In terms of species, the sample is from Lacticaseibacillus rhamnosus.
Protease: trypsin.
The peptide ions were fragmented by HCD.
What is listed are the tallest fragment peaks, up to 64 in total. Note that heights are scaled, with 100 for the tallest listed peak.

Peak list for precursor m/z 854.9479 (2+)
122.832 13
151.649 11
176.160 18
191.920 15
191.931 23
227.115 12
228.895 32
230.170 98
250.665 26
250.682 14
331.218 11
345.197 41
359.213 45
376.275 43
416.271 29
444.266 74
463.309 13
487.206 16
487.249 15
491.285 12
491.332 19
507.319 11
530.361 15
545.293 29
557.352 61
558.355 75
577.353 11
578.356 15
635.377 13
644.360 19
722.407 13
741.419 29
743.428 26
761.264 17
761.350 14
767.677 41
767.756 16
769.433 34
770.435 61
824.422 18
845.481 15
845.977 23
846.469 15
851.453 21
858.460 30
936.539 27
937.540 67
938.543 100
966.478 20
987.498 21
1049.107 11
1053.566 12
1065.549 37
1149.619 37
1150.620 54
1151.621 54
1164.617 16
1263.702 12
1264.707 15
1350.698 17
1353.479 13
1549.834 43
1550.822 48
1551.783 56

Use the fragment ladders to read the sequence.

The precursor sits at m/z 854.9479 with charge 2+, so the neutral mass is 1707.881 Da.

Reading the y ions from the C-terminus, with water plus a proton (19.018) as the start:
y1 376.275: +357.257 = K(+229.16)
y2 507.319: +131.044 = M
y3 635.377: +128.058 = Q
y4 722.407: +87.030 = S
y5 851.453: +129.046 = E
y6 966.478: +115.025 = D
y7 1065.549: +99.071 = V
y8 1164.617: +99.068 = V
y9 1350.698: +186.081 = W
What is left from the last y ion to MH+: 358.19 = E with the terminal +229.16

b ladder, read from the N-terminal end, beginning with a proton (1.007):
b1 359.213: +358.206 = E with the terminal +229.16
b2 545.293: +186.080 = W
b3 644.360: +99.067 = V
b4 743.428: +99.068 = V
b5 858.460: +115.032 = D
b6 987.498: +129.038 = E

Answer: the peptide is [+229.1629]-EWVVDESQMK[+229.1629], with calculated mass 1707.891 Da.

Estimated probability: 90%
Peak labels: 230.170 -> whole tag, 331.218 -> a1+, 359.213 -> b1+, 376.275 -> y1+, 507.319 -> y2+, 545.293 -> b2+, 635.377 -> y3+, 644.360 -> b3+, 722.407 -> y4+, 743.428 -> b4+, 851.453 -> y5+, 858.460 -> b5+, 966.478 -> y6+, 987.498 -> b6+, 1065.549 -> y7+, 1164.617 -> y8+, 1350.698 -> y9+